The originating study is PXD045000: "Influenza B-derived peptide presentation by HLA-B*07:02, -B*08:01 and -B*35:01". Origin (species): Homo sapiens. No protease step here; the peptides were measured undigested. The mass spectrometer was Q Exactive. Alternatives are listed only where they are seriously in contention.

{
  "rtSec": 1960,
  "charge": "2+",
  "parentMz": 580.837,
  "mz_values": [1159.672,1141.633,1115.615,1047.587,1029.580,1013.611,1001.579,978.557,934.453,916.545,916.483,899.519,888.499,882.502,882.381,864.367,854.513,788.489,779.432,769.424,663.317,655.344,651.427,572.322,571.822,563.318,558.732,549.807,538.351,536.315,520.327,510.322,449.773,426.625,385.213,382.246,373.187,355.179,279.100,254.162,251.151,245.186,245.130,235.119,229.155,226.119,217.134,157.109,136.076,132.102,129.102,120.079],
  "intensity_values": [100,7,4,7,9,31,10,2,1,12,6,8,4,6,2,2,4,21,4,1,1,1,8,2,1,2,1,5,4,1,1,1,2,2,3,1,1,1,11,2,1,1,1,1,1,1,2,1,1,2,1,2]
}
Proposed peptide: FPQHLRHLL
ID confidence: 0.99
PTMs: none | Chemical formula: C55H85N17O11 | Calculated mass: 1159.6614 Da | Intensity explained: 43% | Cleavages seen: 8 of 8 | Taxon: Homo sapiens | Observed mass: 1159.659 Da
Ion assignments:
  120.079 imm F
  132.102 y1
  217.134 a2
  245.130 b2
  245.186 y2
  355.179 b3-H2O
  373.187 b3
  382.246 y3
  538.351 y4
  571.822 precursor-H2O^2
  572.322 precursor-NH3^2
  651.427 y5
  769.424 PQHLRH internal
  779.432 b6
  788.489 y6
  888.499 a7
  899.519 y7-NH3
  916.483 b7
  916.545 y7
  1001.579 a8
  1013.611 y8
  1029.580 b8